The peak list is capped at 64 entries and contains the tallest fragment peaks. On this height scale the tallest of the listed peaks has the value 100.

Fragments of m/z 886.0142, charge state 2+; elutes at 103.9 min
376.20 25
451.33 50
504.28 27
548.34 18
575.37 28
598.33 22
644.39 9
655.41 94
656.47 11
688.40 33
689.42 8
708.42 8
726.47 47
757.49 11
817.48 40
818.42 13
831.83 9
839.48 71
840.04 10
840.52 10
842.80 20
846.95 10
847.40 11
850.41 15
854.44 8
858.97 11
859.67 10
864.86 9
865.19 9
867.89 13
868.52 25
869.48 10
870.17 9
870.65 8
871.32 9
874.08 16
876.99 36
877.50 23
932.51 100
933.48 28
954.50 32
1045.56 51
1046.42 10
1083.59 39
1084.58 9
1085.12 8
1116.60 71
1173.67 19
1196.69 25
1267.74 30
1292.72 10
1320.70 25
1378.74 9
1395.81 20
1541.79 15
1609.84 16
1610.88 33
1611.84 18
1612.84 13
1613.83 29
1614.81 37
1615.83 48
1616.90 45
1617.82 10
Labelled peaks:
376.20 b1
451.33 y1
504.28 b2
575.37 b3
598.33 y2
655.41 y3
656.47 y3 isotope
688.40 b4
689.42 b4 isotope
708.42 y4-18
726.47 y4
817.48 b5
818.42 b5 isotope
839.48 y5
876.99 precursor-18^2+
932.51 b6
933.48 b6 isotope
954.50 y6
1045.56 b7
1046.42 b7 isotope
1083.59 y7
1084.58 y7 isotope
1116.60 b8
1173.67 b9
1196.69 y8
1267.74 y9
1292.72 a10
1320.70 b10
1378.74 y10-17
1395.81 y10
Peptide matches:
1. (+304.21)-AQALEDLAGFK(+304.21) | 0.50
2. (+304.21)-AQAIEDLAGFK(+304.21) | 0.50
Measured neutral mass: 1770.014 Da

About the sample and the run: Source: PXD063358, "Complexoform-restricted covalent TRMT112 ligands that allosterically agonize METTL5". The sample derives from Homo sapiens. Recorded for this sample: strain: Ramos; material: cells; extract: streptavidin enrichment of probe-labelled proteins (protein-directed ABPP); method: TMT multiplex, MS3, Orbitrap; multiplexed conditions: DMSO or competitors FWG-1A, FWG-1B, FWG-2A, FWG-2B (50 µM, 3 h) followed by alkyne probes FWG-3A, FWG-3B, FWG-4A, FWG-4B (10 µM, 1 h); fraction: 07. Peptides were generated by digestion with trypsin. Ion dissociation was performed by CID. The fragment scans are low resolution (about ±0.5 m/z).